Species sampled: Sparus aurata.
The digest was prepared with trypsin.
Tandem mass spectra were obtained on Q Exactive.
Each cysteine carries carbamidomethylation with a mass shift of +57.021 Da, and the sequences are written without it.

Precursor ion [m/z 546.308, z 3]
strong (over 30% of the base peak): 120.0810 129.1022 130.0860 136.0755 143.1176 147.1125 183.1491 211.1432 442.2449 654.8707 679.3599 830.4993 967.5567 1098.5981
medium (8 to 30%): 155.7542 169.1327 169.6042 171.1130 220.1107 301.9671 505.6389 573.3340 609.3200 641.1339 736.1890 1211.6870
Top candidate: VAASPLMHSLIEGALK [90%]
Molecular formula: C73H125N19O21S | Calculated mass: 1635.9018 Da | Share of listed intensity explained: 48% | Bond coverage: 7 of 15 | From protein: Transferrin receptor protein 1 (LOC115573414, A0A671UJZ8) | Protein positions: 493-508 | Precursor neutral mass: 1635.902 Da | Residues the ladder does not order: V1-A2, A3-S4, S9-L15
Interpreted peaks: 129.1022 y1-H2O, 130.0860 y1-NH3, 143.1176 a2, 147.1125 y1, 171.1130 b2, 654.8707 y12 2+, 679.3599 internal PLMHSL, 830.4993 y8, 967.5567 y9, 1098.5981 y10, 1211.6870 y11